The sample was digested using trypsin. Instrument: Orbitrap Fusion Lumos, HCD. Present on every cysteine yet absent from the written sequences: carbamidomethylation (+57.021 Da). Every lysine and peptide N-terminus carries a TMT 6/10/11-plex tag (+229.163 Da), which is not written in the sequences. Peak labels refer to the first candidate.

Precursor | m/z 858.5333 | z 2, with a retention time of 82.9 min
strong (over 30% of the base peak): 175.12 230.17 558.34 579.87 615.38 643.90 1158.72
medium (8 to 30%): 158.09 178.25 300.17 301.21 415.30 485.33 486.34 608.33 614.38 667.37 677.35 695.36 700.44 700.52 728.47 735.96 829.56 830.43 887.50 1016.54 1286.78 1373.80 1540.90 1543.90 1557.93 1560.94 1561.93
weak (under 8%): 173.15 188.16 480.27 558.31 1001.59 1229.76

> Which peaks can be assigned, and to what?
y1 (175.12), y6 (558.34), y9 (887.50), y10 (1016.54), y11 (1373.80), b2 (700.52), b3 (829.56), b6 (1158.72), b6(2+) (579.87), b7 (1229.76), b7(2+) (615.38), b8 (1286.78), b8(2+) (643.90), b9(2+) (700.44), b10(2+) (735.96), y1-NH3 (158.09), y3-NH3 (300.17), intact tag (230.17)

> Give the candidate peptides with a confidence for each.
LKETLDAGLAAR
Probability correct: 0.99

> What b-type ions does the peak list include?
b2, b3, b6, b7, b8, b9 and b10.

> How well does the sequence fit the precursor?
The calculated m/z comes out at 858.5246, for an error of +10.1 ppm.

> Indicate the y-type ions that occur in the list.
y1, y6, y9, y10 and y11.

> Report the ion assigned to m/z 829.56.
m/z 829.56, ion b3, the first 3 residues (LKE), charge 1+.